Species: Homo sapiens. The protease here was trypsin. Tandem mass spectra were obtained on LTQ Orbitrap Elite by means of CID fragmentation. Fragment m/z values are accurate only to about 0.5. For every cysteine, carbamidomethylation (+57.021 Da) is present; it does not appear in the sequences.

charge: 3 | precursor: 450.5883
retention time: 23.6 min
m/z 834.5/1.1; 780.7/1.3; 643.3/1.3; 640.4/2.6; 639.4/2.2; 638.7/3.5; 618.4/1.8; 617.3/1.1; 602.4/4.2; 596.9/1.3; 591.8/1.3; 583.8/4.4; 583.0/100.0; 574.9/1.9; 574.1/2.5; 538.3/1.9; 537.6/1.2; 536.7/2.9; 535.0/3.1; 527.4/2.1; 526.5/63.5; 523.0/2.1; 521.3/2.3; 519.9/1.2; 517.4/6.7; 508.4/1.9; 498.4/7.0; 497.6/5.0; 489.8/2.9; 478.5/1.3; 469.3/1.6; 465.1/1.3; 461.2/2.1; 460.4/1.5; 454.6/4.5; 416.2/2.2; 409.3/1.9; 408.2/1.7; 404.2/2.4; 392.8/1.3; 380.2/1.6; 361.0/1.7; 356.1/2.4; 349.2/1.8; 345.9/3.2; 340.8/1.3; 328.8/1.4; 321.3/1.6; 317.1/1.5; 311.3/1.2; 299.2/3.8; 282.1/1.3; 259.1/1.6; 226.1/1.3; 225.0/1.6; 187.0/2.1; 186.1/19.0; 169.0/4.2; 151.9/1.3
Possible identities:
* GQLGSPLGNPPGKK (very strong)
Intensity explained: 67% | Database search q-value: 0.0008 | Protein's organism: Homo sapiens | Measured neutral mass: 1348.743 Da | Termini: one end was not made by the enzyme
Interpreted peaks: {"y6": 640.4, "y12++": 583.0, "b2 +GQ": 186.1, "b3 +L": 299.2, "b4 +G": 356.1, "b13++": 602.4, "y11-H2O++": 517.4, "b2-NH3": 169.0, "y11++ or y5": 526.5}